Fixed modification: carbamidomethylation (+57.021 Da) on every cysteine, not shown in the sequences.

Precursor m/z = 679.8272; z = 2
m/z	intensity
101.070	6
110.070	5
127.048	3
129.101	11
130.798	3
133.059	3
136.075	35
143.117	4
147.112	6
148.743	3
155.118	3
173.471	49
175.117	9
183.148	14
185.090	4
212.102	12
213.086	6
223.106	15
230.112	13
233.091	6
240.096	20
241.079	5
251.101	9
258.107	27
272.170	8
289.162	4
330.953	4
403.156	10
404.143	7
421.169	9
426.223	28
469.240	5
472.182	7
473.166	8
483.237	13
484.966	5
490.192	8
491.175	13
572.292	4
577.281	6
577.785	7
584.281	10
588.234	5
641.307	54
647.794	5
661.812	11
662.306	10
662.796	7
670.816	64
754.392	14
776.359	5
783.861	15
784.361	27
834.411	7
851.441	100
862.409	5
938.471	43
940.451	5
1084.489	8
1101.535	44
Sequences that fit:
#1 QEYSPIGTGHNR (99%)
Mods: none
Formula: C57H87N19O20
Monoisotopic mass: 1357.6375 Da
Error: +1.7 ppm
Intensity explained: 69%
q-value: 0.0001
From protein: PDZ and LIM domain protein 3 (ROHU_021424, A0A498MUC4)
Protein positions: 1206-1217
Taxon: Labeo rohita
Residues the ladder does not order: Q1-E2
Assignments:
175.117	y1
289.162	y2
426.223	y3
483.237	y4
584.281	y5
641.307	y6
754.392	y7
851.441	y8
938.471	y9
1101.535	y10
258.107	b2
421.169	b3
834.411	y8-NH3
240.096	b2-H2O
241.079	b2-NH3
403.156	b3-H2O
404.143	b3-NH3
490.192	b4-H2O
491.175	b4-NH3
588.234	b5-NH3
101.070	a1
230.112	a2
670.816	precursor-H2O++
185.090	int SP
223.106	int YS-CO
233.091	int YS-H2O
251.101	int YS
110.070	Imm-H
136.075	Imm-Y

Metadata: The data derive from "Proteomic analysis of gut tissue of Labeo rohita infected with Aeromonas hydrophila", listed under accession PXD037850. Sampled organism(s): Labeo rohita. Sample conditions: material: intestine tissue; treatment: vehicle (PBS injection); time: 48 hours post infection. Proteolytic enzyme: trypsin. Instrument: Orbitrap Fusion, HCD.